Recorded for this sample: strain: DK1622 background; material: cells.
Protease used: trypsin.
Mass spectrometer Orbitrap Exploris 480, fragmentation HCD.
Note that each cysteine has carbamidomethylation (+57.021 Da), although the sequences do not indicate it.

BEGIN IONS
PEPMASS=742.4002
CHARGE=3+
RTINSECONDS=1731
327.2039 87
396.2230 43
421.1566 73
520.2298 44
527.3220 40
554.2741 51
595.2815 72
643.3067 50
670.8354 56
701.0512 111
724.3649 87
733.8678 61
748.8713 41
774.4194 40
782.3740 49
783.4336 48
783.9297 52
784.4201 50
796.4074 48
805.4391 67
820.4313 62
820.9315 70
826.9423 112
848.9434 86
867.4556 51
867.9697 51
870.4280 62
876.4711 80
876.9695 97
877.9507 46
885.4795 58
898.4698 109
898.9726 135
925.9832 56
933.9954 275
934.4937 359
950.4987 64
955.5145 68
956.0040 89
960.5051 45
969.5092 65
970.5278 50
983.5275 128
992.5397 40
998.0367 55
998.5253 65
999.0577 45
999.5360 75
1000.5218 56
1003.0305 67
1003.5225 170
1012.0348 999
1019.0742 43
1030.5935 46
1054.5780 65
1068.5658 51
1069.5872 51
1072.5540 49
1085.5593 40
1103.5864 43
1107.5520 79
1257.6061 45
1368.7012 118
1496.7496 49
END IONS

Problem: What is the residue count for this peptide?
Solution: 21 amino acid residues.

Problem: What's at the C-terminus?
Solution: Alanine (A)

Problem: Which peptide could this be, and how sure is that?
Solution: INVSLQGDKVVQFHSVDVGIA
Posterior probability: 99%

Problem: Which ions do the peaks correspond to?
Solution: 327.2039 -> b3, 396.2230 -> b4-H2O, 527.3220 -> b5, 774.4194 -> b14-H2O^2+, 783.4336 -> b14^2+, 783.9297 -> b14^2+ iso1, 826.9423 -> b15^2+, 867.4556 -> b16-H2O^2+, 867.9697 -> b16-NH3^2+, 876.4711 -> b16^2+, 876.9695 -> b16^2+ iso1, 933.9954 -> b17^2+, 934.4937 -> b17^2+ iso1, 955.5145 -> b9, 983.5275 -> b18^2+, 999.5360 -> y19^2+, 1003.0305 -> b19-H2O^2+, 1003.5225 -> b19-NH3^2+, 1012.0348 -> b19^2+, 1054.5780 -> b10, 1068.5658 -> b20^2+, 1072.5540 -> y10, 1496.7496 -> y14-NH3

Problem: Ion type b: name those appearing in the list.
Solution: b3, b5, b9, b10, b14, b15, b16, b17, b18, b19 and b20.

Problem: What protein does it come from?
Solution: Acetyltransferase component of pyruvate dehydrogenase complex (pdhC, Q1D8Y6), residues 376 to 396.

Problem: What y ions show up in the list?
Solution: y10 and y19.

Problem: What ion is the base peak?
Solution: Identity of m/z 1012.0348: b19^2+ - the first 19 residues (INVSLQGDKVVQFHSVDVG), charge 2+.